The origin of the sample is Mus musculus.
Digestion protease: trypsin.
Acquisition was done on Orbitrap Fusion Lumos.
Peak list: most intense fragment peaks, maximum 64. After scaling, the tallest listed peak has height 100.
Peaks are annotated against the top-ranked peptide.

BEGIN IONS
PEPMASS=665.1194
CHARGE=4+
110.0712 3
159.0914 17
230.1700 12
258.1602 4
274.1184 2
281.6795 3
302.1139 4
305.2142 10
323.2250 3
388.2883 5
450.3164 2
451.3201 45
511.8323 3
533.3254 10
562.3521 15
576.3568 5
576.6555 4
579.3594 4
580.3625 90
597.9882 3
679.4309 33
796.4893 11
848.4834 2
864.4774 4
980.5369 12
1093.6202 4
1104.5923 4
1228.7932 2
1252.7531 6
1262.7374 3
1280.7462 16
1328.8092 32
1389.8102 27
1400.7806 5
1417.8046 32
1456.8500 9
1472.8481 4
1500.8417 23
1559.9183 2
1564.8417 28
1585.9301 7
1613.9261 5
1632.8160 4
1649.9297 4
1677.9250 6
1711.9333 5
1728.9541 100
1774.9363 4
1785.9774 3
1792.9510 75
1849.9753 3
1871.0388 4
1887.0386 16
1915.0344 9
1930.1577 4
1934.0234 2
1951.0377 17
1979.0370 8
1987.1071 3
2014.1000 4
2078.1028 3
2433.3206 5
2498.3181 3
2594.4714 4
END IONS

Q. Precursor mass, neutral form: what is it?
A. The m/z less the proton mass (1.00728), all multiplied by 4, is 2656.448 Da.

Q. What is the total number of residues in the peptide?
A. The peptide is 13 residues long.

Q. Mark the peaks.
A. y1 +K[+304.2071] (451.3201); y2 +E (580.3625); y3 +V (679.4309); y5 +DW (980.5369); y6 +I (1093.6202); b3++ +[+304.2071]-RK[+304.2071]E (511.8323); b4++ +E (576.3568); b5 +E (1280.7462); b6 +H (1417.8046); b7 +M[+15.9949] (1564.8417); b8 +I (1677.9250); b9 +D (1792.9510); b10 +W (1979.0370); b11 +V (2078.1028); y2-H2O (562.3521); y2-H2O++ (281.6795); y4-NH3 (848.4834); b5-H2O (1262.7374); b6-NH3 (1400.7806); b7-CH4SO (1500.8417); b8-CH4SO (1613.9261); b9-CH4SO (1728.9541); b9-H2O (1774.9363); b10-CH4SO (1915.0344); b11-CH4SO (2014.1000); a5 (1252.7531); a6 (1389.8102); a8 (1649.9297); a10 (1951.0377); internal DW-CO (274.1184); internal DW (302.1139); H immonium (110.0712); W immonium (159.0914); whole tag (305.2142)

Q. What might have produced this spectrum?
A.
1) [+304.2071]-RK[+304.2071]EEEHM[+15.9949]IDWVEK[+304.2071] (near certain)